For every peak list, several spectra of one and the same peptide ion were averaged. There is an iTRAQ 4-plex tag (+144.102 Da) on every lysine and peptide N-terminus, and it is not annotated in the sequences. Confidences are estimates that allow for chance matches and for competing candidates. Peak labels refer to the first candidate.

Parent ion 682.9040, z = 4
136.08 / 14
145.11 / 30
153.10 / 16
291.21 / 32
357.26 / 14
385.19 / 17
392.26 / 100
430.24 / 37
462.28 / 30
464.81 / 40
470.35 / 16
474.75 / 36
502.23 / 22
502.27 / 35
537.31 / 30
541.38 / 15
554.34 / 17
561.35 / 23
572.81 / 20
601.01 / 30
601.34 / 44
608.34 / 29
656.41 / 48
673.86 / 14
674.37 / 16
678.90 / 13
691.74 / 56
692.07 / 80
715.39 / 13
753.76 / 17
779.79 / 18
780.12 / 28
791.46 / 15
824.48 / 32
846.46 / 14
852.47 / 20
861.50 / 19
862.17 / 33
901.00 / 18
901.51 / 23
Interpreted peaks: cleaved tag (145.11) | y1+ (291.21) | b2+ (357.26) | y2+ (392.26) | b6++ (464.81) | b3+ (470.35) | b4+ (541.38) | y7++ (554.34) | y13+++ (601.01) | y13+++ 13C (601.34) | y4+ (608.34) | b5+ (656.41) | y9-H2O++ (674.37) | y14+++ (691.74) | y14+++ 13C (692.07) | y16+++ (753.76) | b17+++ (779.79) | b17+++ 13C (780.12) | y17+++ (791.46) | y18+++ (824.48) | y12++ (852.47) | y13++ (901.00) | y13++ 13C (901.51)
Plausible peptides:
  IVLADKPPIQEENKITDTK (very strong)
Modified residues: only the fixed ones
Molecular formula: C111[13C]12H210N28[15N]4O36
Monoisotopic mass: 2727.5870 Da
Residues whose order the peaks leave open: P8-E12, N13-I15, T16-D17

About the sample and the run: The sample analysed here came from Plasmodium falciparum. The fragmentation method was HCD.